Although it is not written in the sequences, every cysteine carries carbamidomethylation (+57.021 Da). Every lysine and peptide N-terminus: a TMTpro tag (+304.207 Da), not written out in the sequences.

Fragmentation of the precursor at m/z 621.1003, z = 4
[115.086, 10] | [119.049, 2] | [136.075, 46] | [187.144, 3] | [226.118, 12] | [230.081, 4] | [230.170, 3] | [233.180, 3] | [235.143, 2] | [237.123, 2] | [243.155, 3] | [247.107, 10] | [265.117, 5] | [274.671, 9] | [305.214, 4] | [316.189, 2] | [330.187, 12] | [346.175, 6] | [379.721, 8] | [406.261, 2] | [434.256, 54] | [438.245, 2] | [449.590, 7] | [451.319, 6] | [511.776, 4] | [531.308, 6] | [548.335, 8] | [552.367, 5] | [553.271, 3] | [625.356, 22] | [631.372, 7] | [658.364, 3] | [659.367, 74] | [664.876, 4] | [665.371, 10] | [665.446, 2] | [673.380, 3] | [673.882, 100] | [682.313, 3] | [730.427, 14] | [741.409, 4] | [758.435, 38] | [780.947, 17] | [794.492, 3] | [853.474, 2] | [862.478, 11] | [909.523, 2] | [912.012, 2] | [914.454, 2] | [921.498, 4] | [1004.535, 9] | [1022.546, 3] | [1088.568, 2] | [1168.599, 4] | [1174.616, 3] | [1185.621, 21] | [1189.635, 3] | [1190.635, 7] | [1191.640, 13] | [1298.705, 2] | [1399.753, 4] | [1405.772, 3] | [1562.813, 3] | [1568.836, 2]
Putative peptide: EPQVYTLPPSRDELTK (confident)
Modifications: only the fixed ones; Theoretical neutral mass: 2480.3772 Da; Precursor error: -2.0 ppm; Explained intensity: 76%; Order not fixed by the main ion series: P9-R11
Identified fragments: 136.075 (Y immonium), 226.118 (int. PQ), 237.123 (int. YT-CO), 247.107 (int. YT-H2O), 265.117 (int. YT), 305.214 (tag ion), 406.261 (a1), 434.256 (b1), 438.245 (int. PPSR), 449.590 (y9^3), 451.319 (y1), 531.308 (b2), 552.367 (y2), 553.271 (int. PPSRD), 625.356 (y8^2), 631.372 (a3), 659.367 (b3), 664.876 (y9-H2O^2), 665.371 (y9-NH3^2), 665.446 (y3), 673.882 (y9^2), 682.313 (int. PPSRDE), 730.427 (y10^2), 741.409 (b4-NH3), 758.435 (b4), 780.947 (y11^2), 794.492 (y4), 853.474 (y12-H2O^2), 862.478 (y12^2), 909.523 (y5), 912.012 (y13^2), 921.498 (b5), 1004.535 (b6-H2O), 1022.546 (b6)

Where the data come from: Sample from Homo sapiens. Proteins were cut into peptides with trypsin. Spectra from Orbitrap Exploris 480, fragmentation method HCD.